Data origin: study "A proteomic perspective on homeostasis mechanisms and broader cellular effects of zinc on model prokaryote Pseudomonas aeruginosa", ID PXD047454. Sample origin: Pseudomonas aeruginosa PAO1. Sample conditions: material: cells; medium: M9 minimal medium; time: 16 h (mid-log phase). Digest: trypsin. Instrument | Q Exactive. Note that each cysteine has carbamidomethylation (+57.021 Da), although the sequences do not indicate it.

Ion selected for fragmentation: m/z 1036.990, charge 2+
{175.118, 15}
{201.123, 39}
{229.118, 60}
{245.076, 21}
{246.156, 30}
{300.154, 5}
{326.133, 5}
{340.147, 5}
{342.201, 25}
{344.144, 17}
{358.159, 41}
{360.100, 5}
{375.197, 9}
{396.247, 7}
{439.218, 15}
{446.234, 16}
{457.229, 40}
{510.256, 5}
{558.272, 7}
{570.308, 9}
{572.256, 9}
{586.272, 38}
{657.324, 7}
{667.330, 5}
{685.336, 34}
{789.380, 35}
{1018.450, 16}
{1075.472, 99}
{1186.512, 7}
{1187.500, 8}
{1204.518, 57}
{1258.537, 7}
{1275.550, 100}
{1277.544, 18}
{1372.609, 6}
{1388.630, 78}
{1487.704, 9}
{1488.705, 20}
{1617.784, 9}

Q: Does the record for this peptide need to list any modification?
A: No reportable modification.

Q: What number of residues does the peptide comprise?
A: A total of 19 residues.

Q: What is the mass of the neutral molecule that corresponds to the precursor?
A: The m/z less the proton mass (1.00728), all multiplied by 2, is 2071.965 Da.

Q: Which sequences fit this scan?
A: DILDEVLAEGNDSQQAEAR (near certain)

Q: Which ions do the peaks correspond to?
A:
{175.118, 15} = y1
{201.123, 39} = a2
{229.118, 60} = b2
{245.076, 21} = DE internal
{246.156, 30} = y2
{300.154, 5} = unassigned
{326.133, 5} = DEV-H2O internal
{340.147, 5} = LDE-H2O internal
{342.201, 25} = b3
{344.144, 17} = DEV internal
{358.159, 41} = LDE internal
{360.100, 5} = unassigned
{375.197, 9} = y3
{396.247, 7} = unassigned
{439.218, 15} = b4-H2O
{446.234, 16} = y4
{457.229, 40} = b4
{510.256, 5} = unassigned
{558.272, 7} = a5
{570.308, 9} = unassigned
{572.256, 9} = unassigned
{586.272, 38} = b5
{657.324, 7} = unassigned
{667.330, 5} = b6-H2O
{685.336, 34} = b6
{789.380, 35} = y7
{1018.450, 16} = y9
{1075.472, 99} = y10
{1186.512, 7} = y11-H2O
{1187.500, 8} = unassigned
{1204.518, 57} = y11
{1258.537, 7} = unassigned
{1275.550, 100} = y12
{1277.544, 18} = unassigned
{1372.609, 6} = unassigned
{1388.630, 78} = y13
{1487.704, 9} = y14
{1488.705, 20} = unassigned
{1617.784, 9} = unassigned

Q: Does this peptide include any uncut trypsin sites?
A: No missed cleavages.

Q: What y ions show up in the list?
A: y1, y2, y3, y4, y7, y9, y10, y11, y12, y13 and y14.

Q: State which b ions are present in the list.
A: b2, b3, b4, b5 and b6.